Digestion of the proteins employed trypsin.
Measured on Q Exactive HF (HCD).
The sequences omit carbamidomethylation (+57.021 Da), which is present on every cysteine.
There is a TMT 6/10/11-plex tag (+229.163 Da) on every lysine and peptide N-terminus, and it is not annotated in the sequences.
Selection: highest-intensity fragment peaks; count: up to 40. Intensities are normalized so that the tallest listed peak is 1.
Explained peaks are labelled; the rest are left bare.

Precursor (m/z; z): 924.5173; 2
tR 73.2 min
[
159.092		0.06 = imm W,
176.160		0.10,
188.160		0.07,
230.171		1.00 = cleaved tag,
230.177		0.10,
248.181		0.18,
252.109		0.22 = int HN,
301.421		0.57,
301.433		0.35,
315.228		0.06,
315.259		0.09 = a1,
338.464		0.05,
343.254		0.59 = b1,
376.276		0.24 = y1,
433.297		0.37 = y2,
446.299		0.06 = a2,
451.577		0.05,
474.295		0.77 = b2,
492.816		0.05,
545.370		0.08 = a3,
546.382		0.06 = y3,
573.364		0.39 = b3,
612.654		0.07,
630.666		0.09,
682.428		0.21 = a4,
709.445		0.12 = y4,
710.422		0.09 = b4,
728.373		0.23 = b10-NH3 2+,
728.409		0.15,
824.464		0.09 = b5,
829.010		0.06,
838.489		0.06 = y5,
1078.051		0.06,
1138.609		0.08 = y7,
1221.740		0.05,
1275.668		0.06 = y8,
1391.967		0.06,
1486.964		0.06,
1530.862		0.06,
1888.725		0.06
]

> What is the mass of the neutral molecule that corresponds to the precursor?
(m/z − 1.00728) × 2 = 1847.020 Da.

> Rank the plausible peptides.
LMVHNWEYLGK (confident, 99%)